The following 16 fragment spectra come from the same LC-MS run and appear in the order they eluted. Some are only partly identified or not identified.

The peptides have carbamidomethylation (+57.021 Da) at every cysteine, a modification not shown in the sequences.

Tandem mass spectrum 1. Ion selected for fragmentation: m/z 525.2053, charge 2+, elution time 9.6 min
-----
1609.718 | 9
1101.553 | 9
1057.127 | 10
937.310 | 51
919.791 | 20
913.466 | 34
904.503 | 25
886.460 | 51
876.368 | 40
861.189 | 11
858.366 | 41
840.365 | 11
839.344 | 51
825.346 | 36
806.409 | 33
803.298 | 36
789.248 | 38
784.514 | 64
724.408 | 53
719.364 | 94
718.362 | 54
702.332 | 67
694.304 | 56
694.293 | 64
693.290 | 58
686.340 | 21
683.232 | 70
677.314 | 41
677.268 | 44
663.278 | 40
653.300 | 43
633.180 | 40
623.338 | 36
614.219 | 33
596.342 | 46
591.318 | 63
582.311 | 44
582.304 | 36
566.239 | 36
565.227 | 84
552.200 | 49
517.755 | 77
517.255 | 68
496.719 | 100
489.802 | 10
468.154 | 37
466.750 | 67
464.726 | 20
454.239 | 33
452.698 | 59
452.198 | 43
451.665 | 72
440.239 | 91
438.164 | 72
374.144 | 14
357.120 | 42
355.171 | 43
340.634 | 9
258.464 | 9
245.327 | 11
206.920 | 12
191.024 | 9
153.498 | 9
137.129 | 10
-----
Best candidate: LY[Phospho]QECEK - 25%
Measured neutral mass: 1048.396 Da
Peak identities:
ion	m/z
y4	565.23
y5	693.29
b2	357.12
b4	614.22
b3-NH3	468.15

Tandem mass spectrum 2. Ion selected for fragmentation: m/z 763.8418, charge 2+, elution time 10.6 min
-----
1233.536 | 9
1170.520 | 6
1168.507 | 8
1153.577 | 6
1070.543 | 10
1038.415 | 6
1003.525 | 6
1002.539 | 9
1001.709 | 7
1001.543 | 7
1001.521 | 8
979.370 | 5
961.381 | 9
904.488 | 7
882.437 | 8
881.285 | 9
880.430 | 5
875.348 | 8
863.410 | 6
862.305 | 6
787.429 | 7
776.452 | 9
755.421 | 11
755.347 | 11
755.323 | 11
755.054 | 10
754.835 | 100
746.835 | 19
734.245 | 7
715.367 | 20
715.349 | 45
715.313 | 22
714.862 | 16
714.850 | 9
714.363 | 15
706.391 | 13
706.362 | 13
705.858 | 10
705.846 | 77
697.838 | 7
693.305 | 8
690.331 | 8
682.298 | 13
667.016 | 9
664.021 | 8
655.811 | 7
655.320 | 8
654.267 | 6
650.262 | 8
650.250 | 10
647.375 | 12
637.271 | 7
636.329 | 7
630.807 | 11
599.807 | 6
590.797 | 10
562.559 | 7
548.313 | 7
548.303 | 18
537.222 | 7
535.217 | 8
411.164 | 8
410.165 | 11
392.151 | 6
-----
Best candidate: not identified
Measured neutral mass: 1525.669 Da

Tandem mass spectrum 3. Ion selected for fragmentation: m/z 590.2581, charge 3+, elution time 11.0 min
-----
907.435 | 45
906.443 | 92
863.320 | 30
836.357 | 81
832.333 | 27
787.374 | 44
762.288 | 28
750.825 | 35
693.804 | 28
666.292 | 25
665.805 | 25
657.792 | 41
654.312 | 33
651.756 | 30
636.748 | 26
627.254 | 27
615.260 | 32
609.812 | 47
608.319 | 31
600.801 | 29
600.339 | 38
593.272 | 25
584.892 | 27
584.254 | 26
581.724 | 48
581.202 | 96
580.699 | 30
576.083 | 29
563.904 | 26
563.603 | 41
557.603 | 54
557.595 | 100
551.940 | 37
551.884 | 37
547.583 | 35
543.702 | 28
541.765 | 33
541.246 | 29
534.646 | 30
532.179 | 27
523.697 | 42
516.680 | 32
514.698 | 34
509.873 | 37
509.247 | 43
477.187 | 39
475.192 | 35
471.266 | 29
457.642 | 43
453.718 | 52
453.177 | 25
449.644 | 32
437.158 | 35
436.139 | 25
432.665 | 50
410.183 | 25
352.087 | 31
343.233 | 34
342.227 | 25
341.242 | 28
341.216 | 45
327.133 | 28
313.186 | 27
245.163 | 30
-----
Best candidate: no peptide assigned
Measured neutral mass: 1767.752 Da

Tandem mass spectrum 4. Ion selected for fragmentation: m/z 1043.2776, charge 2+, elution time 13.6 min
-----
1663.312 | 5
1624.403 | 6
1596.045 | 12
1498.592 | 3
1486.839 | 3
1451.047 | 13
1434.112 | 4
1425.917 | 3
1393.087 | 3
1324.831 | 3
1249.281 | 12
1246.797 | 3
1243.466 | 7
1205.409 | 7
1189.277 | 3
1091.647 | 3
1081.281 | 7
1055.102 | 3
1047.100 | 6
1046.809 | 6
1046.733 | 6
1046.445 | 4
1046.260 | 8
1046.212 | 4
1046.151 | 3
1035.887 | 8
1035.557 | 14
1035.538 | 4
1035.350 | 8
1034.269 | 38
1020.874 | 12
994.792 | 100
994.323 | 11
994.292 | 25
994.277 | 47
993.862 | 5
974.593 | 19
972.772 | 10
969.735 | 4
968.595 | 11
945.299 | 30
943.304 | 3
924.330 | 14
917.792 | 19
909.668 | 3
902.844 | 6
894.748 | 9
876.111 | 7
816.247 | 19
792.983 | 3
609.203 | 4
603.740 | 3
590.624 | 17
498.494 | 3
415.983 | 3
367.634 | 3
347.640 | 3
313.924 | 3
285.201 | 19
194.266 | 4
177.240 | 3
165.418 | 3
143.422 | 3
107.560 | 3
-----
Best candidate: no peptide assigned
Measured neutral mass: 2084.541 Da

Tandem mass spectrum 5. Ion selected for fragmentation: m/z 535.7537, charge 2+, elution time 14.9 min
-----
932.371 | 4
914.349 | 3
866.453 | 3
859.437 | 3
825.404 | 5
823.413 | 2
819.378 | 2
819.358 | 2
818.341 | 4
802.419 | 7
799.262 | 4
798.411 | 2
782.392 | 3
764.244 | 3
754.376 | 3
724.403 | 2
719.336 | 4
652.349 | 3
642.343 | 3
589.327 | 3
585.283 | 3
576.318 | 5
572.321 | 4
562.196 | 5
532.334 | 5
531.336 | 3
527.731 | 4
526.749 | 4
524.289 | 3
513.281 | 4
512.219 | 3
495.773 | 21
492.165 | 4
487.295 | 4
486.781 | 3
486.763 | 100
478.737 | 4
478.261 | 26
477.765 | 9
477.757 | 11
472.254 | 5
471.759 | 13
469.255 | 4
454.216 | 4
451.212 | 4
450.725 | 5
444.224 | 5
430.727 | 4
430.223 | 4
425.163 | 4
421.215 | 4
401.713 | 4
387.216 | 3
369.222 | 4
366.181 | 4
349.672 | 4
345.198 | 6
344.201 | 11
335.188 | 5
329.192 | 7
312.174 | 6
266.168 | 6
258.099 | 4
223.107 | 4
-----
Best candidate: DRSLSGS[Phospho]LR - 35%; else DRSLS[Phospho]GSLR - 15%
Measured neutral mass: 1069.493 Da
Peak identities, taking the likeliest candidate:
ion	m/z
y4	512.22
b4	472.25
b8-H3PO4	798.41
precursor-H3PO4++	486.76
precursor-H2O++	526.75

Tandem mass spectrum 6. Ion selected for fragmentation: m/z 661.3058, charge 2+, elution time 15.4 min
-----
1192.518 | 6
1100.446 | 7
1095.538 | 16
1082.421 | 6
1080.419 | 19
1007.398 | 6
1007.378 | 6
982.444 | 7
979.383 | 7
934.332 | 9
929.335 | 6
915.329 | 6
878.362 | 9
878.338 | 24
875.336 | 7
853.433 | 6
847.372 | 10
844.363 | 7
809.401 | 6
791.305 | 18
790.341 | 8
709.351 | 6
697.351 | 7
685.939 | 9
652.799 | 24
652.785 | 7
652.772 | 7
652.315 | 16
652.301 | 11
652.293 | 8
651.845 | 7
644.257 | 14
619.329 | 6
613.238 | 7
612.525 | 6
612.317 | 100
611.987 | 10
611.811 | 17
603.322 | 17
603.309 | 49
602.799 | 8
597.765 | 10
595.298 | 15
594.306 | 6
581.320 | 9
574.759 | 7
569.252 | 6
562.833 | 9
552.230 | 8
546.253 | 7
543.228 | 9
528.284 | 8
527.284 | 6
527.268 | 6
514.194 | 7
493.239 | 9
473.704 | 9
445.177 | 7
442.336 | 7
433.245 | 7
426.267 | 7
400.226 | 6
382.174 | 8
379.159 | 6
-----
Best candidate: KLSS[Phospho]ETYSQAK - 50%; else KLS[Phospho]SETYSQAK - 30%; else KLSSETYS[Phospho]QAK - 5%
Protein's organism: Homo sapiens; Measured neutral mass: 1320.597 Da
Peak identities, taking the likeliest candidate:
ion	m/z
y4	433.25
y6	697.35
y9	1080.42
y9-H3PO4	982.44
y10-H3PO4	1095.54
b5-H3PO4	527.28
precursor-H3PO4++	612.32
precursor-H2O++	652.30
precursor-NH3++	652.79
internal YSQ	379.16

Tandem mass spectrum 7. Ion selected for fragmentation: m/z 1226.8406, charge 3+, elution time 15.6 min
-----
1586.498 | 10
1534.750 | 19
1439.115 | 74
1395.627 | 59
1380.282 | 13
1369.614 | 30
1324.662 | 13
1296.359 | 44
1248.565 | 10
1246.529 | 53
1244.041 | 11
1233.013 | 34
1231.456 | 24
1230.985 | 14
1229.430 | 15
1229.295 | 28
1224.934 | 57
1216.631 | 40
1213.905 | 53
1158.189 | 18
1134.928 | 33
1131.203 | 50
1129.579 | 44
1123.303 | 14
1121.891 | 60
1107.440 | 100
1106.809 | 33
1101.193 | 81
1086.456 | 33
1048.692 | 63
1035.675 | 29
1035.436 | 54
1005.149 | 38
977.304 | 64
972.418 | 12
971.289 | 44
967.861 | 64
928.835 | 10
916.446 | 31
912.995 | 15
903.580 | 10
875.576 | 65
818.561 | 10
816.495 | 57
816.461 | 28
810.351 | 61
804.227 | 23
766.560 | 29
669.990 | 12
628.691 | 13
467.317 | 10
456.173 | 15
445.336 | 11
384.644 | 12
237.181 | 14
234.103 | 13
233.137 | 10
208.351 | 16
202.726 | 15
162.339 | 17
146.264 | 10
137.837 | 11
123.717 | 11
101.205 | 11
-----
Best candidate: unidentified
Measured neutral mass: 3677.500 Da

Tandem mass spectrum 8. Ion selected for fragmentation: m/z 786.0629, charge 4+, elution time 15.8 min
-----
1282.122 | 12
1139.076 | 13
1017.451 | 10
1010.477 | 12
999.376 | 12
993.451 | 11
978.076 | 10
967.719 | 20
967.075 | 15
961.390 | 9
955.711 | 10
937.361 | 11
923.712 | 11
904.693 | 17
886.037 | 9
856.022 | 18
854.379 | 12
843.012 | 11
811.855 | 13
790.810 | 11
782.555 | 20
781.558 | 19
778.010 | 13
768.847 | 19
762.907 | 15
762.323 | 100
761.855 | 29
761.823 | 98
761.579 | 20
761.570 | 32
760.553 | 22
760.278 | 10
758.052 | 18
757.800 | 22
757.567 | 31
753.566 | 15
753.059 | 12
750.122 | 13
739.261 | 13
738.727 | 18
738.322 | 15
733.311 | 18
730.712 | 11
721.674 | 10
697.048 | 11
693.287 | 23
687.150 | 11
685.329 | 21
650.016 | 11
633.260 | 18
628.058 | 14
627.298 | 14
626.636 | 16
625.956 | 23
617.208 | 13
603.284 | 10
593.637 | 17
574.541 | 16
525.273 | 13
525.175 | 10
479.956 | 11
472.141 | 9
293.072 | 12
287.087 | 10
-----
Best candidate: NEEDEGHSNSS[Phospho]PRHS[Phospho]EAATAQREEWK - 20%; else NEEDEGHSNSS[Phospho]PRHSEAAT[Phospho]AQREEWK - 10%; else NEEDEGHS[Phospho]NSSPRHS[Phospho]EAATAQREEWK - 10%; else NEEDEGHSNS[Phospho]SPRHS[Phospho]EAATAQREEWK - 5%
Measured neutral mass: 3140.222 Da
Peak identities, taking the likeliest candidate:
ion	m/z
y13++	811.86
y15+++	625.96
y23+++	923.71
b5	617.21
b13++	760.28
precursor-H3PO4++++	761.57
precursor-H2O++++	781.56
precursor-H3PO4++++ isotope	761.82

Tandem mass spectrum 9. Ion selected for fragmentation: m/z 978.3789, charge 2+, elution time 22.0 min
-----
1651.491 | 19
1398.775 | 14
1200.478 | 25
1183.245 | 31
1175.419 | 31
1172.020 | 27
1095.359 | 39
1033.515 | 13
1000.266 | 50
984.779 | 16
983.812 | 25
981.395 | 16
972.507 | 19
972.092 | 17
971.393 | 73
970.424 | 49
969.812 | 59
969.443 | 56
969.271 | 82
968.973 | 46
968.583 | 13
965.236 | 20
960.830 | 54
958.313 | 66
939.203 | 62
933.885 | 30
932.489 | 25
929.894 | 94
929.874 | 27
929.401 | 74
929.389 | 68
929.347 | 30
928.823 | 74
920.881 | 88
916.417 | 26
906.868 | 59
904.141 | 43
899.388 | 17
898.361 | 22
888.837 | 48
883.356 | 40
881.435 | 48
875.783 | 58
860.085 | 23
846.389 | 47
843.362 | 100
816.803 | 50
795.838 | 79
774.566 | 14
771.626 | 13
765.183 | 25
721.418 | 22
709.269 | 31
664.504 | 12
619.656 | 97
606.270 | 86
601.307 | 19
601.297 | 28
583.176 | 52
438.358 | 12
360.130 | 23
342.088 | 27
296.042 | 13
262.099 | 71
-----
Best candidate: no reliable match
Measured neutral mass: 1954.743 Da

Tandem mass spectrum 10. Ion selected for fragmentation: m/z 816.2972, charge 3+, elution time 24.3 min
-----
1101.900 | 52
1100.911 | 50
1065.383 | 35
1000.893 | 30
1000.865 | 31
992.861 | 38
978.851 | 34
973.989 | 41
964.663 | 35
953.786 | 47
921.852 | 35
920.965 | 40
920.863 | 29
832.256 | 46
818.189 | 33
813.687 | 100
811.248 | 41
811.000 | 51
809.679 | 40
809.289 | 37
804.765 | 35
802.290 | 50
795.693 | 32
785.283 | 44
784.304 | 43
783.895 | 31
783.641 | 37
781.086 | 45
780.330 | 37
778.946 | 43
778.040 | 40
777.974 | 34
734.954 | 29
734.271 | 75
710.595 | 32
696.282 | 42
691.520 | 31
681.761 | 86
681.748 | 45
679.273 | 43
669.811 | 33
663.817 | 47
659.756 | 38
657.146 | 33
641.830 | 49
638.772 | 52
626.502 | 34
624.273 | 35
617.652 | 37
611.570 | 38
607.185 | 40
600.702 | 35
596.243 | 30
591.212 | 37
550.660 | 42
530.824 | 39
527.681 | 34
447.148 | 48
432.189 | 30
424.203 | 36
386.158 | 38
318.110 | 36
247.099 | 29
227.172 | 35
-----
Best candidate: DMAECST[Phospho]PLPEDCS[Phospho]PTHSPR - 35%; else DMAECST[Phospho]PLPEDCSPTHS[Phospho]PR - 20%; else DMAECSTPLPEDCS[Phospho]PTHS[Phospho]PR - 10%; else DMAECS[Phospho]TPLPEDCS[Phospho]PTHSPR - 10%
Measured neutral mass: 2445.870 Da
Peak identities, taking the likeliest candidate:
ion	m/z
y11++	681.76
y15++	920.86
y16++	1000.87
y17++	1065.38
y17+++	710.60
y18++	1100.91
y18+++	734.27
b3	318.11
b4	447.15
b5	607.19
precursor-H3PO4+++	783.64

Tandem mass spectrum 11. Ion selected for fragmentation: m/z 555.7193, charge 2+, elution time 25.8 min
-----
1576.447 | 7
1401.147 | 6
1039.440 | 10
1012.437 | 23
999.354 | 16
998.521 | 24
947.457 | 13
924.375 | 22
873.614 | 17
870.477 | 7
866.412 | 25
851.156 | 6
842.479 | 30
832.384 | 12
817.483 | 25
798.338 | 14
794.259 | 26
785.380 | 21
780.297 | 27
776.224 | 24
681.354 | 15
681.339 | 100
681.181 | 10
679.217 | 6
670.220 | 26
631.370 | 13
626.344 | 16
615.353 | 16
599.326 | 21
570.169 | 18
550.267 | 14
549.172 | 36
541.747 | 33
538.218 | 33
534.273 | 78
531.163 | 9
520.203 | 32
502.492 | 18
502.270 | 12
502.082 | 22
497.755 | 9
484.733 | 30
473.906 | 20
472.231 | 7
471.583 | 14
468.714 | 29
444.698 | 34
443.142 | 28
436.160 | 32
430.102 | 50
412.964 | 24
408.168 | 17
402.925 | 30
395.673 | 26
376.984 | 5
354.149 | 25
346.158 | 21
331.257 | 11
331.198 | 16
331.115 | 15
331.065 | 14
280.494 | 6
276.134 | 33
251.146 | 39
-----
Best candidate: ADY[Phospho]FGACVK - 75%
Measured neutral mass: 1109.424 Da
Peak identities:
ion	m/z
y5	534.27
y6	681.34
y7	924.38
y8++	520.20
b3	430.10

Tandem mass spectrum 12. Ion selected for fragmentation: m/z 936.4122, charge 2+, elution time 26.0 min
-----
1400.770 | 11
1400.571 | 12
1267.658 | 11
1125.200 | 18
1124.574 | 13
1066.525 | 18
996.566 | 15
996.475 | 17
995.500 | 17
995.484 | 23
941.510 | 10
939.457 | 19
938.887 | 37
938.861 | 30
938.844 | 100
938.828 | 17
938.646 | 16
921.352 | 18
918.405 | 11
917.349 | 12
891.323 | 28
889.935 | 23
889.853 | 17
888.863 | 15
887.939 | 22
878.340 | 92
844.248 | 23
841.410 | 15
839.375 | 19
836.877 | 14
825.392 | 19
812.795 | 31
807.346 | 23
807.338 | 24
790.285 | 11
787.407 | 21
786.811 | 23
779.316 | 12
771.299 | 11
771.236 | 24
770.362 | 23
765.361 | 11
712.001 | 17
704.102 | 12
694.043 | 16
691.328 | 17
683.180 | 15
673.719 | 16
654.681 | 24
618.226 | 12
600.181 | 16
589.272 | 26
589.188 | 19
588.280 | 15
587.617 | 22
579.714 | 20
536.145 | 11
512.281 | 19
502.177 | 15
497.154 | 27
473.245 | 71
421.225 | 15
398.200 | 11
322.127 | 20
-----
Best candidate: unassigned
Measured neutral mass: 1870.810 Da

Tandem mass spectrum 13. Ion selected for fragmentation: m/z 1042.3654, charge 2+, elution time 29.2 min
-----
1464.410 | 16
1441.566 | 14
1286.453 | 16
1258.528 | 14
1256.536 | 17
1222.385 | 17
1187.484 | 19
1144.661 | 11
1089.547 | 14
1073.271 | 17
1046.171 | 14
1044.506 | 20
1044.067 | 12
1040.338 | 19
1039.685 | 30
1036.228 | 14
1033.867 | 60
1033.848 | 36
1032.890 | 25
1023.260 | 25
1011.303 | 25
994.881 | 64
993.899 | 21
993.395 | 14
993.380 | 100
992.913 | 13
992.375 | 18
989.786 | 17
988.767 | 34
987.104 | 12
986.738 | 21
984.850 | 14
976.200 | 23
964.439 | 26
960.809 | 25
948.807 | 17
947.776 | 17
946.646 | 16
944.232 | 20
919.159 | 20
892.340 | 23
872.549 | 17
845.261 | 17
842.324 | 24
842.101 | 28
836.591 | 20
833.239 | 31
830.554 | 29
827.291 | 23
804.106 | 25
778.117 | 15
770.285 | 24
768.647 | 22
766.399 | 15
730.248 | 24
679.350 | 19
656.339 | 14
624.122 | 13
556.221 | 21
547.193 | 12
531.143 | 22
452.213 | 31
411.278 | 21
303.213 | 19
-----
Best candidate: none found
Measured neutral mass: 2082.716 Da

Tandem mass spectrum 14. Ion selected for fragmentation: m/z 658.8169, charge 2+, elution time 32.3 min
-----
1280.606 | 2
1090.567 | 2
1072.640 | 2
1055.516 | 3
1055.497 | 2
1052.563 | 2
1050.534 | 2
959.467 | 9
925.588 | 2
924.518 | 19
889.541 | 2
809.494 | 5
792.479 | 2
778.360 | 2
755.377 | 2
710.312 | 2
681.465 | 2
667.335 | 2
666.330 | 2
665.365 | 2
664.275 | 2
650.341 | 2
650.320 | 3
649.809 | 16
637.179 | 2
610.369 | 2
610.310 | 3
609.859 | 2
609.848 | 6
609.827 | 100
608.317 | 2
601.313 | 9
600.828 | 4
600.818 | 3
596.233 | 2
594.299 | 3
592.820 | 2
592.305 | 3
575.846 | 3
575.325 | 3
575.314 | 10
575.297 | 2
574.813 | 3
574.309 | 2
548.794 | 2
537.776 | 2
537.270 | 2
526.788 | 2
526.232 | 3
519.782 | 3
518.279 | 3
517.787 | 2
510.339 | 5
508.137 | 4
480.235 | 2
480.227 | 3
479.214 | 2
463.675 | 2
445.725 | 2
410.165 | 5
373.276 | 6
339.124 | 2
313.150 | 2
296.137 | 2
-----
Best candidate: S[Phospho]PQDEGLHLLK - 90%
Monoisotopic mass: 1315.6173 Da; Error: +1.5 ppm; Measured neutral mass: 1315.619 Da
Peak identities:
ion	m/z
y3	373.28
y4	510.34
y7	809.49
y8	924.52
y9	1052.56
y9++	526.79
y10++	575.31
b4	508.14
b5	637.18
y9-H2O++	517.79
y9-NH3++	518.28
b4-H3PO4	410.17
b6-H3PO4	596.23
b8-H2O++	463.68
b9-H3PO4	959.47
b9-H3PO4++	480.24
precursor-H3PO4++	609.83
precursor-H2O++	649.81

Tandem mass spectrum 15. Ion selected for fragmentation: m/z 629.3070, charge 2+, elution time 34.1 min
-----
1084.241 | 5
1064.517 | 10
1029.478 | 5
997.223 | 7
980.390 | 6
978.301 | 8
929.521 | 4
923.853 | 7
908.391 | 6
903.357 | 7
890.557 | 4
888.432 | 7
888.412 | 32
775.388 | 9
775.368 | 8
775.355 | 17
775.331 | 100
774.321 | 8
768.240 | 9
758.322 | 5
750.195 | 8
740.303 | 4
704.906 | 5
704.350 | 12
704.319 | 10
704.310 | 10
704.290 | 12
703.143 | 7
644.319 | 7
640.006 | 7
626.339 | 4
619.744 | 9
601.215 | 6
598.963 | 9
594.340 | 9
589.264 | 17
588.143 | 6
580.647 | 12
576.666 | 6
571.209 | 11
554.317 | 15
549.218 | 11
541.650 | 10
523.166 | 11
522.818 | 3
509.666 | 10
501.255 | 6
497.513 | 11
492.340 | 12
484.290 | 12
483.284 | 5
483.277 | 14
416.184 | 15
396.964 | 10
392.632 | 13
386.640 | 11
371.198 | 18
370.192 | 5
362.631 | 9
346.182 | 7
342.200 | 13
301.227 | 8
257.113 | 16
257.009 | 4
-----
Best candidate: unknown
Measured neutral mass: 1256.599 Da

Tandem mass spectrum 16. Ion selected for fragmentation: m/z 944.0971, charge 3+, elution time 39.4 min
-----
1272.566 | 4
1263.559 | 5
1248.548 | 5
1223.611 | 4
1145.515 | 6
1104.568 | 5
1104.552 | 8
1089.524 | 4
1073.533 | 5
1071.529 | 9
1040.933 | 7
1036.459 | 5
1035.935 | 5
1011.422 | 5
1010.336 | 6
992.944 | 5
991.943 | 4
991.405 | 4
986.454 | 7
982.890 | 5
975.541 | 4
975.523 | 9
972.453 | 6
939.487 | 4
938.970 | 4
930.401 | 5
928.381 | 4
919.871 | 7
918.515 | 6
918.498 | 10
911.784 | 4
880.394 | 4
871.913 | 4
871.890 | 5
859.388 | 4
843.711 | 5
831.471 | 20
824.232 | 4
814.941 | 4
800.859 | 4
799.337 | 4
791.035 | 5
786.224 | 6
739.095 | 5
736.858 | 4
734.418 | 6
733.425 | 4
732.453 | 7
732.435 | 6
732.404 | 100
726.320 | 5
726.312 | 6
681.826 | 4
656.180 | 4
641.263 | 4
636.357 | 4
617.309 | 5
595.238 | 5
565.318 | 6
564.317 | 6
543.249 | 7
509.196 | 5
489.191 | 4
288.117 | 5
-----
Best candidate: none found
Measured neutral mass: 2829.269 Da

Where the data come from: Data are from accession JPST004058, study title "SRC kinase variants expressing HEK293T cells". Organism: Homo sapiens. Sample details: strain: HEK293T; material: cell lysate; extract: TiO2 phosphopeptide enrichment. Protease: trypsin.